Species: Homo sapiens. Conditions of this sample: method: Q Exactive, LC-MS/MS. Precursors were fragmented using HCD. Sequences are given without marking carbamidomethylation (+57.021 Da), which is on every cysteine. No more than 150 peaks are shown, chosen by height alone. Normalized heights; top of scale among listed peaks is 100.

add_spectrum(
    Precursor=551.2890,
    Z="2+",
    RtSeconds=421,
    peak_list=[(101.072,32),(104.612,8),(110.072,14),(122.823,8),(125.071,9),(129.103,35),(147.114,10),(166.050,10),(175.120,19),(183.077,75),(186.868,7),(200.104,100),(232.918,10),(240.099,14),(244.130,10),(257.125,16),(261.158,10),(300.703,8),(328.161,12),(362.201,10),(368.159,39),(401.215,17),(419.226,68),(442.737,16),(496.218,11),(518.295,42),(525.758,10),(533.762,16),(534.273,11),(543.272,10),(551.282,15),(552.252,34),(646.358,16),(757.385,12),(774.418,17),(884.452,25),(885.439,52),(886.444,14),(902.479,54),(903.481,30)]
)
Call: AQQQQVGTNK
Posterior probability: 0.99
Modifications: none | Calculated mass: 1100.5574 Da | Precursor error: +5.5 ppm | Matched intensity: 73% | Backbone bonds with an ion: 8 of 9 | Protein match: Prolow-density lipoprotein receptor-related protein 1 (LRP1, Q07954) | Protein's organism: Homo sapiens | Residues the ladder does not order: A1-Q2
Annotated peaks: 147.114: y1 | 261.158: y2 | 362.201: y3 | 419.226: y4 | 518.295: y5 | 646.358: y6 | 774.418: y7 | 902.479: y8 | 200.104: b2 | 328.161: b3 | 129.103: y1-H2O | 244.130: y2-NH3 | 401.215: y4-H2O | 757.385: y7-NH3 | 884.452: y8-H2O | 885.439: y8-NH3 | 442.737: y8-H2O++ | 183.077: b2-NH3 | 257.125: QQ internal | 101.072: imm Q | 886.444: y8-NH3 isotope | 903.481: y8 isotope